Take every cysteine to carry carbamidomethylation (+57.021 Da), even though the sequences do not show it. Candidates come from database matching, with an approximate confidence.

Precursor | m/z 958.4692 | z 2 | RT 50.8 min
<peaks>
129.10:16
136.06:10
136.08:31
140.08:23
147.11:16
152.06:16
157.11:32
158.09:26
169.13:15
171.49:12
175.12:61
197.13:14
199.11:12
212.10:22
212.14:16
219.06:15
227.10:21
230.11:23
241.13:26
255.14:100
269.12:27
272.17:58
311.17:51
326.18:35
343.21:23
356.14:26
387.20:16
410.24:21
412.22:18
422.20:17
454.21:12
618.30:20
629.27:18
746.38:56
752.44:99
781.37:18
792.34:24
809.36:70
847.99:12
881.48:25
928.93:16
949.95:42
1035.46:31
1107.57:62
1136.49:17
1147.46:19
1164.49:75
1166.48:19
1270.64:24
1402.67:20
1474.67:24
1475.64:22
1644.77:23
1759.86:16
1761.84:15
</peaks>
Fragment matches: y1 = 175.12 | y2 = 272.17 | y3 = 343.21 | y7 = 752.44 | y8 = 881.48 | y10 = 1107.57 | y11 = 1270.64 | y15 = 1759.86 | b3 = 387.20 | b6 = 809.36 | b8 = 1035.46 | b9 = 1164.49 | b12 = 1474.67 | b14 = 1644.77 | y1-H2O = 157.11 | y1-NH3 = 158.09 | y2-NH3 = 255.14 | y3-NH3 = 326.18 | b2-NH3 = 269.12 | b5-NH3 = 629.27 | b6-NH3 = 792.34 | b9-NH3 = 1147.46 | a6 = 781.37 | precursor-NH3++ = 949.95 | internal PV-CO = 169.13 | internal PV = 197.13 | internal PE-CO = 199.11 | internal TQ-H2O = 212.10 | internal PE = 227.10 | internal TQ = 230.11 | internal PVN = 311.17 | internal PEE = 356.14 | internal PVNV = 410.24 | Imm-Y = 136.08
Best hit: RETQMYPEEPVNVAPR
Estimated probability: 99%
Mass error: -1.0 ppm
Share of listed intensity explained: 75%
Bonds covered: 10 of 15
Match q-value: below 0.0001
Source protein: NADH-quinone oxidoreductase subunit I (nuoI, B4EZC3)
Protein positions: 28-43
Organism: Proteus mirabilis
Residues whose order the peaks leave open: E2-T3, Q4-M5, P7-E8, P10-N12

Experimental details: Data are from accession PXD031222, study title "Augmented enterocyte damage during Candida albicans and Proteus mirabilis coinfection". The study's record names Candida albicans and Proteus mirabilis HI4320. The sample: strain: HI4320; medium: KBM cell culture medium; treatment: none (unconditioned medium); time: 5 h. Digestion of the proteins employed trypsin. Data were collected on Q Exactive HF.